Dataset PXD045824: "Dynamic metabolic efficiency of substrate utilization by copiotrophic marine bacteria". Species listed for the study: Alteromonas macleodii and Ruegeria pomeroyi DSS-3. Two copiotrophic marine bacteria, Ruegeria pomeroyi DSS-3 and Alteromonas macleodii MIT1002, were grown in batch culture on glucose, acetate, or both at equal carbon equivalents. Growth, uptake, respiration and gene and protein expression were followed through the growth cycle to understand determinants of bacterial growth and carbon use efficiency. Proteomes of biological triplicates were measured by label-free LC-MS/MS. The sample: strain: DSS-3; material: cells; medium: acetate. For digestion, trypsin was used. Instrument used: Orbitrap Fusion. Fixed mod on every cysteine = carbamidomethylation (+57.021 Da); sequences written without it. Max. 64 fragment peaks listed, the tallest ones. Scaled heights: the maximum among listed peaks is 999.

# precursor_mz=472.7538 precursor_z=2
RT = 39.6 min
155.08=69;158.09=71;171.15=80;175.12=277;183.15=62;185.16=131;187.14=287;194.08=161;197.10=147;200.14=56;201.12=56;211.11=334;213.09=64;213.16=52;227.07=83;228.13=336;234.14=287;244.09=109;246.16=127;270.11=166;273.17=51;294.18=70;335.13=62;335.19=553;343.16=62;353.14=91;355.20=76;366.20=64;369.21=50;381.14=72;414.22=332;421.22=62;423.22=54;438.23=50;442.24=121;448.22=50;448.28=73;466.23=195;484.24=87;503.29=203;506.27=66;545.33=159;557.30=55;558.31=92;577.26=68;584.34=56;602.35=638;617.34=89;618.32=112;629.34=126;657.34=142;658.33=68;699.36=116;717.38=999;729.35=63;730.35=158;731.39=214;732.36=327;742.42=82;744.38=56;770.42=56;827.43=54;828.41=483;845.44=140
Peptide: VQDGPLTSK
Estimated probability: 99%
Runners-up: n/a
Modified residues: none
Elemental formula: C40H69N11O15
Calculated monoisotopic mass: 943.4975 Da
Precursor mass error: -4.7 ppm
From protein: ferredoxin--NADP(+) reductase (SPO2637, Q5LQ59)
Location: 87-95
Protein's organism: Ruegeria pomeroyi
Peak identities: y7 = 717.38; y6 = 602.35; y3 = 335.19; y8-NH3 = 828.41; b2 = 228.13; b2-NH3 = 211.11; y8-H2O++ = 414.22; y2 = 234.14; DGP internal = 270.11; y5 = 545.33; y8 = 845.44; y7-H2O = 699.36; QD internal = 244.09; y4 = 448.28; GP internal = 155.08; b3 = 343.16; a2 = 200.14; y6-H2O = 584.34; y8-H2O = 827.43; y8++ = 423.22; y5++ = 273.17; GPLT internal = 369.21